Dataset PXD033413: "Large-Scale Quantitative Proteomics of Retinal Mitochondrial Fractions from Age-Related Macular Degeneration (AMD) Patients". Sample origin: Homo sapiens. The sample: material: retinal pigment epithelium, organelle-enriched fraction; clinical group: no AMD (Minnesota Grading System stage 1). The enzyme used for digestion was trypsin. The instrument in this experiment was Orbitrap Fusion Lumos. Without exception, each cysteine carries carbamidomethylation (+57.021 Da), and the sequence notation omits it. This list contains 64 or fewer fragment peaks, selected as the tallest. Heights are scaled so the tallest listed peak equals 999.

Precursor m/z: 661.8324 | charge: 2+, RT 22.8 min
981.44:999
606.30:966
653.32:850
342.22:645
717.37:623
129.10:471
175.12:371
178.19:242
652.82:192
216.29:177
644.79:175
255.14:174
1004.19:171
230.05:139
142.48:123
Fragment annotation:
| m/z | ion |
|---|---|
| 175.12 | y1+ |
| 606.30 | y5+ |
| 981.44 | y8+ |
| 342.22 | b3+ |
| 717.37 | b6+ |
| 255.14 | y2-NH3+ |
| 652.82 | prec-H2O++ |
| 653.32 | prec-NH3++ |
Leading candidate: KGRPYDYNGPR (probable)
PTMs: none; Formula: C58H87N19O17; Mass error: -1.9 ppm; Share of listed intensity explained: 76%; Bond coverage: 3 of 10; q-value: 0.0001; Protein match: Protein disulfide-isomerase A4 (PDIA4, P13667); Organism: Homo sapiens; Order not shown by the fragments: K1-R3, P4-D6, Y7-P10